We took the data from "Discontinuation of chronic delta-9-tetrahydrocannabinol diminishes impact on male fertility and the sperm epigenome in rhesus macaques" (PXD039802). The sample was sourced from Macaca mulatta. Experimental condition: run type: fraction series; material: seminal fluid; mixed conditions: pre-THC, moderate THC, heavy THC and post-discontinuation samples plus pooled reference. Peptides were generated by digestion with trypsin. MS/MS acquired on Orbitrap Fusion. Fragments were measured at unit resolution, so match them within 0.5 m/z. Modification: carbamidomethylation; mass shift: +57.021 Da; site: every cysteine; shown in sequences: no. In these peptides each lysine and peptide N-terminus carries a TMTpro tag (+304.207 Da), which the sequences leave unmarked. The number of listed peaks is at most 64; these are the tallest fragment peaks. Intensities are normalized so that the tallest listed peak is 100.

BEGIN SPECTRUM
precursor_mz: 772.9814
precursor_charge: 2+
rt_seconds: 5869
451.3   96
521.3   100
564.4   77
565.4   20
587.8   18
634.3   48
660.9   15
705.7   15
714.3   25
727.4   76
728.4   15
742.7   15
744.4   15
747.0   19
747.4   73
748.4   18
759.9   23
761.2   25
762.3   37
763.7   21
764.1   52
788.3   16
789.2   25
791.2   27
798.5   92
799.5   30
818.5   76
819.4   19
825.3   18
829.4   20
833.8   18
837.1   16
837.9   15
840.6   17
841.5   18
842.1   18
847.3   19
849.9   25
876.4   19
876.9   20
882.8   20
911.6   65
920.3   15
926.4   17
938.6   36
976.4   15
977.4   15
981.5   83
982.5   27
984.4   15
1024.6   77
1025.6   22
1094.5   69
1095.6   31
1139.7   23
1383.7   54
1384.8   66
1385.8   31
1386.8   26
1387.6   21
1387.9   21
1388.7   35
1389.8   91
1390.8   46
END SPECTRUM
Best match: TDILAYLK (99%)
Modifications: only the fixed ones
Chemical formula: C60[13C]14H123N11[15N]4O19
Explained intensity: 53%
Precursor neutral mass: 1543.948 Da
Stretches of unproven order: none
Peak labels:
451.3 y1
521.3 b2
564.4 y2
565.4 y2 M+1
634.3 b3
727.4 y3
728.4 y3 M+1
747.4 b4
748.4 b4 M+1
764.1 parent-H2O^2
798.5 y4
799.5 y4 M+1
818.5 b5
819.4 b5 M+1
911.6 y5
981.5 b6
982.5 b6 M+1
1024.6 y6
1025.6 y6 M+1
1094.5 b7
1095.6 b7 M+1
1139.7 y7